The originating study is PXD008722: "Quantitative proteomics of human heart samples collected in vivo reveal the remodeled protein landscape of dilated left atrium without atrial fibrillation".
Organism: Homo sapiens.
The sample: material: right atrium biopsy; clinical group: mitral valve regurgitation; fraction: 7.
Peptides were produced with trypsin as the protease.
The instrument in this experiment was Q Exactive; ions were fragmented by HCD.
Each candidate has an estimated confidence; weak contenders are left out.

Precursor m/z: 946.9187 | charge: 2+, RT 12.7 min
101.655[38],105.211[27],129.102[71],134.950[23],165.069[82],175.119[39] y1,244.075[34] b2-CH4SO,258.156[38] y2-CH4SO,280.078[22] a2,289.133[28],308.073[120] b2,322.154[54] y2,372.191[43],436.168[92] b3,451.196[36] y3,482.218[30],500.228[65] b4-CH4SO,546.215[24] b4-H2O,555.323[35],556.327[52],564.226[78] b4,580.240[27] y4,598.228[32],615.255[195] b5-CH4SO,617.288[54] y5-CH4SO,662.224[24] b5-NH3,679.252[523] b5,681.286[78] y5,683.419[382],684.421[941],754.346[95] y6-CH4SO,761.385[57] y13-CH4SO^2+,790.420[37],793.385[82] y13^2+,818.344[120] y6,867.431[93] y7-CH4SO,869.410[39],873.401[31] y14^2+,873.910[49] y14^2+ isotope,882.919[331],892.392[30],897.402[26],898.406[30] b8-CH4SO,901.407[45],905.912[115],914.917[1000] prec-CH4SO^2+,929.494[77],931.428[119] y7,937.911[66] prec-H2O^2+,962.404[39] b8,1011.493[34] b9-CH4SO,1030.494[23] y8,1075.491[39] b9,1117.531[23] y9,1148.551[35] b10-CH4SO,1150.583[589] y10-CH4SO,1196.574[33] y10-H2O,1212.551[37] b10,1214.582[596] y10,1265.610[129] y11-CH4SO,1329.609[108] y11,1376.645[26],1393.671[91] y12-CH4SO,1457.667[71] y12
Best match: M[+15.9949]C[+57.0215]KQDPSVLHTEEM[+15.9949]R
Confidence: confident, 99%
Modifications: oxidation on M1, carbamidomethylation on C2 and oxidation on M14; Formula: C75H125N23O28S3; Calculated monoisotopic mass: 1891.8227 Da; Error: +0.1 ppm; Bonds covered: 14 of 14; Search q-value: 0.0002; Neutral mass: 1891.823 Da